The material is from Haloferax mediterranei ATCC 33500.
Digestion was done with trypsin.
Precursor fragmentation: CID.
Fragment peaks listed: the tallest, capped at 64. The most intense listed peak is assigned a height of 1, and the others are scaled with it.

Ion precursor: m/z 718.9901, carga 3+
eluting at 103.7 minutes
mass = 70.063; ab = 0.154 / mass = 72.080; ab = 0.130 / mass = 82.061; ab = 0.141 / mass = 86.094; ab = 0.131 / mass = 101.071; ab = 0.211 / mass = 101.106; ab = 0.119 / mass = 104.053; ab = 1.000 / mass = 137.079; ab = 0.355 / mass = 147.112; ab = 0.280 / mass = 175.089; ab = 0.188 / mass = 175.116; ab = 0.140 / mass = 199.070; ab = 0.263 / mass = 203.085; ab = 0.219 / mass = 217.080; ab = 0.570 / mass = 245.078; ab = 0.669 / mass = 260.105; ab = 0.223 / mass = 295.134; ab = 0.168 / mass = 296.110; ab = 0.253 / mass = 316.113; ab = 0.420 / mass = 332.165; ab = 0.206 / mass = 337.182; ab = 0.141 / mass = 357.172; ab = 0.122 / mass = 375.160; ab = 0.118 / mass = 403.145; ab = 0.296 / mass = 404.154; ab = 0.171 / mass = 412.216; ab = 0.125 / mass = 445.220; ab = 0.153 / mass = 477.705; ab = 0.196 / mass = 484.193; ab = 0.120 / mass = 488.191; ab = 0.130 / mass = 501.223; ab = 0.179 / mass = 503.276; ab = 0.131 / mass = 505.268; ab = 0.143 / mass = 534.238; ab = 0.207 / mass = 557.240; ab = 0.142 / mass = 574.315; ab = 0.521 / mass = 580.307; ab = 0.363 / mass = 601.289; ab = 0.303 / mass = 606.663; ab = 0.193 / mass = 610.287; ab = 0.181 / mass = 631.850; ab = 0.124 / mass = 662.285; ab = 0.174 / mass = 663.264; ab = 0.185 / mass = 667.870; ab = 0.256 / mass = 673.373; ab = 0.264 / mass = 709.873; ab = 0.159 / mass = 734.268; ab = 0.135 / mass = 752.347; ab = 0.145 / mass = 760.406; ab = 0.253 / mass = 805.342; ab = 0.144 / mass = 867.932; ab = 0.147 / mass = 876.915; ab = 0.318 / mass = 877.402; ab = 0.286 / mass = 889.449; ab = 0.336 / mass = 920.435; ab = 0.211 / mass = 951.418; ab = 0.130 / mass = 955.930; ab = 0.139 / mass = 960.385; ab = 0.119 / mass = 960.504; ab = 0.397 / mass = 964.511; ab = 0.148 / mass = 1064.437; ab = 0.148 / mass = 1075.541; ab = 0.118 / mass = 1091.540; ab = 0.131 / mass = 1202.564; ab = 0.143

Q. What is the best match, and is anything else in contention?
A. DEASPYAAMQMAESVADQIK (confidence 99%)

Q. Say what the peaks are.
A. 147.112 (y1), 503.276 (y4), 574.315 (y5), 760.406 (y7), 889.449 (y8), 960.504 (y9), 1091.540 (y10), 876.915 (y16++), 920.435 (y17++), 245.078 (b2), 316.113 (b3), 403.145 (b4), 663.264 (b6), 805.342 (b8), 1064.437 (b10), 1202.564 (y11-NH3), 601.289 (y11-H2O++), 217.080 (a2), 175.089 (AM-CO internal), 203.085 (AM internal), 260.105 (MQ internal), 534.238 (PYAAM internal), 70.063 (immonium P), 72.080 (immonium V), 86.094 (immonium L/I), 101.071 (immonium Q), 101.106 (immonium K), 104.053 (immonium M)

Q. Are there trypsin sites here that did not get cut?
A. Missed cleavages: none.

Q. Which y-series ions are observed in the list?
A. y1, y4, y5, y7, y8, y9, y10, y16 and y17.